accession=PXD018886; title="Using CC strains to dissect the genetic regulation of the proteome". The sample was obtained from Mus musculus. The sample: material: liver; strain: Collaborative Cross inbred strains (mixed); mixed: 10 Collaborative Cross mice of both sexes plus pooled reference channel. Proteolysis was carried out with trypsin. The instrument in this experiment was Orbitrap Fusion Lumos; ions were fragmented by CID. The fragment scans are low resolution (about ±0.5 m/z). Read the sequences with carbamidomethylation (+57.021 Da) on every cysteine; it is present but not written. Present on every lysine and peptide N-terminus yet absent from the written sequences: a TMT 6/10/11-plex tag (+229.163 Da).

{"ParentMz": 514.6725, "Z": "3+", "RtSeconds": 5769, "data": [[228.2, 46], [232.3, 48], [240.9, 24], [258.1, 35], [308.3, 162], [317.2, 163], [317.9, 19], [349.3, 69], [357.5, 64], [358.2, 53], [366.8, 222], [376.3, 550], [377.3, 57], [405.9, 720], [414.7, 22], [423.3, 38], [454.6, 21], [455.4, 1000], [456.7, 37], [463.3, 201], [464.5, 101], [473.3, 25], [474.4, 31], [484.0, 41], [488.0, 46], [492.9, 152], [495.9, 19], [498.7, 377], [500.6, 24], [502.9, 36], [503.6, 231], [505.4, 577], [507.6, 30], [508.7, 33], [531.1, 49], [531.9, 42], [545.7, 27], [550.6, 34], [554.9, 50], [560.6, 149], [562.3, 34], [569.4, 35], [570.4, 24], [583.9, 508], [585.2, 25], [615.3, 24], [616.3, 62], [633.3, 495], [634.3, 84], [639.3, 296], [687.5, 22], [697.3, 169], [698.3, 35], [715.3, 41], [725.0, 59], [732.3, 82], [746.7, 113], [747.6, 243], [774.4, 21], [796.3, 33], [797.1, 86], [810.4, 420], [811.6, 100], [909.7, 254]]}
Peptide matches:
#1 IIQLLVQEK 0.99
Elemental formula: C66[13C]8H130N14[15N]2O18
Precursor error: -0.1 ppm
Explained intensity: 63%
Backbone bonds with an ion: 5 of 8
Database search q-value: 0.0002
From protein: 3 beta-hydroxysteroid dehydrogenase/Delta 5-->4-isomerase type 3 (Hsd3b3, P26150)
Location: 19-27
Assignments:
376.3,y1
505.4,y2
633.3,y3
317.2,y3++
732.3,y4
366.8,y4++
423.3,y5++
697.3,b4
810.4,b5
405.9,b5++
909.7,b6
455.4,b6++
583.9,b8++
615.3,y3-H2O
616.3,y3-NH3
377.3,y1 M+1
634.3,y3 M+1
698.3,b4 M+1
811.6,b5 M+1